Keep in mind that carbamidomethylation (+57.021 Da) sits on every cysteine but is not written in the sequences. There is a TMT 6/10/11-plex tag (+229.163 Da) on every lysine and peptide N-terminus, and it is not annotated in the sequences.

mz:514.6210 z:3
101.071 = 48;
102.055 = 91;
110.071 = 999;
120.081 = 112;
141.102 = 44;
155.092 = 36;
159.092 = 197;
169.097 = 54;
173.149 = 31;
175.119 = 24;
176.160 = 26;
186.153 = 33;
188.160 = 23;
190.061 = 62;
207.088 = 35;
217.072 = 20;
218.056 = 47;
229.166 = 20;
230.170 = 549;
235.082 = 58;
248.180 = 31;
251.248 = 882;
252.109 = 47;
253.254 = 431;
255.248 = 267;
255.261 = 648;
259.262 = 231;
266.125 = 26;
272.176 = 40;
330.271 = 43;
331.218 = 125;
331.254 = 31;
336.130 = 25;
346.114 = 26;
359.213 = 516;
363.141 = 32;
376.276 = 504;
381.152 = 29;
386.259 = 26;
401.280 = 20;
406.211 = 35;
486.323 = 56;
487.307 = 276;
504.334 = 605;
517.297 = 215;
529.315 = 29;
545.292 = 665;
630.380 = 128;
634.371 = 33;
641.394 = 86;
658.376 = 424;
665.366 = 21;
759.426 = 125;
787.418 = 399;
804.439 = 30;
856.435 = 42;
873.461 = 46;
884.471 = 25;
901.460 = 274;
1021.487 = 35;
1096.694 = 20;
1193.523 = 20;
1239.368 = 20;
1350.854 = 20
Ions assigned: y1 (376.28) | y2 (504.33) | y3 (641.39) | y5 (884.47) | b1 (359.21) | b2 (545.29) | b3 (658.38) | b4 (787.42) | b5 (901.46) | y2-H2O (486.32) | y2-NH3 (487.31) | b6-NH3 (1021.49) | a1 (331.22) | a2 (517.30) | a3 (630.38) | a4 (759.43) | a5 (873.46) | int. NH (252.11) | int. HQ (266.13) | int. ENH-H2O (363.14) | int. ENH (381.15) | immonium Q (101.07) | immonium E (102.06) | immonium H (110.07) | immonium W (159.09) | intact tag (230.17)
Proposed sequence: EWLENHQK
Match confidence: 99%
PTMs: only the fixed ones; Chemical formula: C64[13C]8H110N16[15N]2O19; Precursor error: +0.5 ppm; Explained intensity: 64%; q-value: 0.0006; Protein's organism: Mytilus galloprovincialis

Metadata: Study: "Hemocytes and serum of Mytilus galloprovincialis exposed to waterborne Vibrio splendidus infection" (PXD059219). The analysed material came from Mytilus galloprovincialis. Conditions of this sample: run type: fraction series; material: hemocytes; tmt mix: 5 control and 5 Vibrio splendidus infected pools; fraction: high pH fraction 5. The protease here was trypsin. These spectra were measured on LTQ Orbitrap Elite.